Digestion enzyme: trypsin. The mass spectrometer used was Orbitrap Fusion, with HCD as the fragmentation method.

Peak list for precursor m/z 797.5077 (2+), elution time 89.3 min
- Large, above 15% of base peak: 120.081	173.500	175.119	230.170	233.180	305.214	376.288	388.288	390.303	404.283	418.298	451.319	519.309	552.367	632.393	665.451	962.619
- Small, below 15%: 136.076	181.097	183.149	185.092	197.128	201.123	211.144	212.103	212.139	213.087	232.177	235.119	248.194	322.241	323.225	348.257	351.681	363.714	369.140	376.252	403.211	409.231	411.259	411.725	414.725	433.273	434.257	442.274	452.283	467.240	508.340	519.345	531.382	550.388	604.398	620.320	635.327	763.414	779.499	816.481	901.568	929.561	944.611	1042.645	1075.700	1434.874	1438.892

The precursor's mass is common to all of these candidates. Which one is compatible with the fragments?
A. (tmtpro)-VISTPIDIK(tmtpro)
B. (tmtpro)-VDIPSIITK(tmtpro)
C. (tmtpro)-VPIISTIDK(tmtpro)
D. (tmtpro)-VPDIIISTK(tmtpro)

(tmtpro)-VDIPSIITK(tmtpro) (B).

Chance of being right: 99%
Assigned peaks:
tag ion	305.21
a1	376.29
b1	404.28
int(IPSI)	411.26
y1	451.32
b2	519.31
y2	552.37
a3	604.40
b3	632.39
y3	665.45
b5	816.48
a6	901.57
b6	929.56
y6-H2O	944.61
y6	962.62
b7	1042.65
y7	1075.70